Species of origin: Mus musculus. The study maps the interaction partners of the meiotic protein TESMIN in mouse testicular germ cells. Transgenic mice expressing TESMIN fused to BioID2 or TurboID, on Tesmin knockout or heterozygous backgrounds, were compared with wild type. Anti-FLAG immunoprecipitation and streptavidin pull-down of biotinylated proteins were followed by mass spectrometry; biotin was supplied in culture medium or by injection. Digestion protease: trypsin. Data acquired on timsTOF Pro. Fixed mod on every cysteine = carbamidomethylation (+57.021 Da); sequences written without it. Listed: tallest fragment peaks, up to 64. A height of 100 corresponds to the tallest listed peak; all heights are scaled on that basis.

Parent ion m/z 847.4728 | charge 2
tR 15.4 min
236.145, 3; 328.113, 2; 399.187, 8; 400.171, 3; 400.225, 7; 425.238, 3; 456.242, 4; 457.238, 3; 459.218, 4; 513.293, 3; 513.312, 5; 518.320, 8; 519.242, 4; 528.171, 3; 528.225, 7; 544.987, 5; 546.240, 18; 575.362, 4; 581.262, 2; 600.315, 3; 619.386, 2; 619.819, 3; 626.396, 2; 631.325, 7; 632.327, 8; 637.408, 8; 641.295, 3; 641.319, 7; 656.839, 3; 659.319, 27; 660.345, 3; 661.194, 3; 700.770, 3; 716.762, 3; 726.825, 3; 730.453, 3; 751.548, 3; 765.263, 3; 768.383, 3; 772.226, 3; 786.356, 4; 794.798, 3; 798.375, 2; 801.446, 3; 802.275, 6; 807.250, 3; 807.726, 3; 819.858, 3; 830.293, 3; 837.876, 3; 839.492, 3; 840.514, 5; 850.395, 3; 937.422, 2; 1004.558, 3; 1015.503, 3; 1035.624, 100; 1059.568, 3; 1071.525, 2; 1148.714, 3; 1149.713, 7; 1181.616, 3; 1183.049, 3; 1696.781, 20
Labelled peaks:
399.19 b4-H2O
400.23 y3
513.31 y4
518.32 y9++
528.23 b5-H2O
546.24 b5
626.40 y5
631.33 a6
641.32 b6-H2O
659.32 b6
1035.62 y9
1148.71 y10
Likeliest peptide: SESLEIPVNVILPQR
Confidence: 0.90
Modified residues: none
Mass error: -5.9 ppm
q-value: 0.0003
Residues the ladder does not order: S1-E5, P7-V10, P13-R15